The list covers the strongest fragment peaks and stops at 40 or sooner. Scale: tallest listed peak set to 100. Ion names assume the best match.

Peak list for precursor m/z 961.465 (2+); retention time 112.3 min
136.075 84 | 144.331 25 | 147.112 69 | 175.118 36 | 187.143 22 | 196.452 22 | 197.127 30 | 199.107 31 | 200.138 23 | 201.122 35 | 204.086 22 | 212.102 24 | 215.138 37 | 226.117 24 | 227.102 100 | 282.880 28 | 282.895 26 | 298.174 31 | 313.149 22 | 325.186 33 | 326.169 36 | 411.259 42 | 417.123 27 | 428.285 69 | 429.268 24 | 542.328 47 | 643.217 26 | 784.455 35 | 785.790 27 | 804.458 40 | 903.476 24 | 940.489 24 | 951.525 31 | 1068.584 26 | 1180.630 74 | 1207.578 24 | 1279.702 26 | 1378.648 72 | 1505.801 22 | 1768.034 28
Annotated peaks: y1 147.11, y4 428.29, y5 542.33, y7 804.46, y8 951.53, y10 1180.63, y11 1279.70, y13 1505.80, b4 417.12, b6 643.22, y2-H2O 200.14, y2-NH3 201.12, y4-NH3 411.26, internal-PE-CO 199.11, internal-NP 212.10, internal-PE 227.10, internal-NPI 325.19, internal-PEV 326.17, Imm-Y 136.08
Putative IDs:
1) ADDDPEVTQFYVNPIAK (prob. 99%)
Explained intensity: 58% | Bonds covered: 8 of 16

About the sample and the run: Sample source (organism): Sparus aurata. Experimental condition: material: skin mucus; treatment: hypoxia. The proteins had been digested by trypsin. Data were collected on Q Exactive.